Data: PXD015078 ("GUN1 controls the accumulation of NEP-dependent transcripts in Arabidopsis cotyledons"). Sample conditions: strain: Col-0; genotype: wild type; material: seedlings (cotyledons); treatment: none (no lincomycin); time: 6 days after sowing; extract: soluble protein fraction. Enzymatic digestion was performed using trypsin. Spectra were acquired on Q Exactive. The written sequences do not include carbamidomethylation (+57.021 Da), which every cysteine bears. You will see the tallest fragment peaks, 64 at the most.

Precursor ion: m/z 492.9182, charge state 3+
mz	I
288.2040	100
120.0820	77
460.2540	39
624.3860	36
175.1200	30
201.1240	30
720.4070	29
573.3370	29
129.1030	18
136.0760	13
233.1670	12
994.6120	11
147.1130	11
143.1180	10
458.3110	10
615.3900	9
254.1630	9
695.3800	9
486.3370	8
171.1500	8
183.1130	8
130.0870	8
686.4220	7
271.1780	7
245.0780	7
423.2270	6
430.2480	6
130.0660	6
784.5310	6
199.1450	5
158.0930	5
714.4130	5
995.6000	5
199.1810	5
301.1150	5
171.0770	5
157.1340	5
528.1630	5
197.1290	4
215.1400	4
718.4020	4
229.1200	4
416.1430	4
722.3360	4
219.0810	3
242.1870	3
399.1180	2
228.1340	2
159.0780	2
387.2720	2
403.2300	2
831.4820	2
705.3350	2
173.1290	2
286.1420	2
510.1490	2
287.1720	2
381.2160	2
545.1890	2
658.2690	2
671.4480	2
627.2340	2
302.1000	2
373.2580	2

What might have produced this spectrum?
- INGEDEVFIGDIR (confident, 99%)

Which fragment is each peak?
{"120.0820": "F immonium", "158.0930": "y1-NH3+", "175.1200": "y1+", "201.1240": "internal EV-CO", "228.1340": "b2+", "229.1200": "internal EV", "245.0780": "internal ED", "271.1780": "y2-NH3+", "286.1420": "internal IGD", "287.1720": "y5++", "288.2040": "y2+", "301.1150": "internal NGE", "302.1000": "internal GED", "403.2300": "y3+", "416.1430": "internal NGED", "460.2540": "y4+", "573.3370": "y5+", "658.2690": "b6+", "720.4070": "y6+"}

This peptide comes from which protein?
Uncharacterized protein At2g37660, chloroplastic (At2g37660, O80934), residues 118 to 130 (shared; other genes: 3).